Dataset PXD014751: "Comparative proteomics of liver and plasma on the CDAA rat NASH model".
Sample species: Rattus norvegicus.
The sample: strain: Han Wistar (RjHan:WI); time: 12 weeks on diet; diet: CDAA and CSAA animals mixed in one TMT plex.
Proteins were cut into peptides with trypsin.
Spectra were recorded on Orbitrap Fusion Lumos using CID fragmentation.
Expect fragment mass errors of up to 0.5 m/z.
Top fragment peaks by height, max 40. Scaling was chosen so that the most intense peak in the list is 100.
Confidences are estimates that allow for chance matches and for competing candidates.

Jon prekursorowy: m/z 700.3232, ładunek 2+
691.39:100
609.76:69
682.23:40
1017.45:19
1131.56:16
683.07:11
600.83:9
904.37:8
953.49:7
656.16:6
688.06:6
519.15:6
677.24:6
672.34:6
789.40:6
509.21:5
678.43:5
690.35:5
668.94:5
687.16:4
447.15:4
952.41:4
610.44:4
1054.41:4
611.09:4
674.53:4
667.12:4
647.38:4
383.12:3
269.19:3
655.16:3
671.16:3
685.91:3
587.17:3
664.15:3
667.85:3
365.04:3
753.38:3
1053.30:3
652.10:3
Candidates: {"(tmt)-DVTDEDLNSY": 0.75}
Ion assignments: 269.19: y_2 | 365.04: y_3-H2O | 383.12: y_3 | 611.09: y_5 | 691.39: p-H2O^2+ | 789.40: b_5 | 904.37: b_6 | 1017.45: b_7 | 1131.56: b_8